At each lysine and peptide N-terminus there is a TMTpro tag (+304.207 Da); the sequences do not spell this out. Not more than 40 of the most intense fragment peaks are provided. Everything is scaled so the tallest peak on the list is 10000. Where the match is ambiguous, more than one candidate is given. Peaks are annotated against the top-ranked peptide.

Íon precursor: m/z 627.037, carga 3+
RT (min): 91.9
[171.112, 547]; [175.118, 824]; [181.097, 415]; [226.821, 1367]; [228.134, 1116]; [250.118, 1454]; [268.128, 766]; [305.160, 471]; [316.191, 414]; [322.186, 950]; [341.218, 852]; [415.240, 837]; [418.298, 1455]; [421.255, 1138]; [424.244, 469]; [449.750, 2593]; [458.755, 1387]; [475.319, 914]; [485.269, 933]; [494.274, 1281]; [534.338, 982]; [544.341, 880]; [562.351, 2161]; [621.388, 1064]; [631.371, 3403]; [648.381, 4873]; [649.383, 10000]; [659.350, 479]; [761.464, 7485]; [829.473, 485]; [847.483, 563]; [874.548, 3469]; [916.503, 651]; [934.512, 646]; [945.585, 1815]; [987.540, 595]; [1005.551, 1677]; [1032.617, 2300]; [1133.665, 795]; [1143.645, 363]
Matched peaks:
175.12,y_1 +R
322.19,y_2 +F
421.26,y_3 +V
534.34,y_4 +I
648.38,y_5 +N
761.46,y_6 +I
874.55,y_7 +I
945.59,y_8 +A
1032.62,y_9 +S
1133.67,y_10 +T
418.30,b_1 +I
475.32,b_2 +G
562.35,b_3 +S
649.38,b_4 +S
847.48,b_6 +PT
934.51,b_7 +S
1005.55,b_8 +A
305.16,y_2-NH3
544.34,b_3-H2O
631.37,b_4-H2O
829.47,b_6-H2O
916.50,b_7-H2O
987.54,b_8-H2O
621.39,a_4
228.13,internal-IN
341.22,internal-IIN
Top hit: IGSSPTSAIINIVFR
Conf.: almost certain, 99%
Mods: only the fixed ones
Formula: C79[13C]7H144N20[15N]2O24
Theoretical neutral mass: 1878.0899 Da
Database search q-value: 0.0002

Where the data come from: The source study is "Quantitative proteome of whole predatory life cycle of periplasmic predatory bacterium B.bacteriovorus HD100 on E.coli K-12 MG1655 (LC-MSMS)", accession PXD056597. This one is from Bdellovibrio bacteriovorus HD100. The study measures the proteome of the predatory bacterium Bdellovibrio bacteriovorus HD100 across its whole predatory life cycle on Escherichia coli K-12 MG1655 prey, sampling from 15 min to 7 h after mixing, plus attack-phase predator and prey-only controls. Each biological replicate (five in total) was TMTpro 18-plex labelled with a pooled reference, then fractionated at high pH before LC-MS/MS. Sample details: strain: HD100 and K-12 MG1655; material: cell pellet; genotype: wild type; medium: Ca/HEPES buffer. Digestion of the proteins employed trypsin. Data acquired on Orbitrap Fusion Lumos.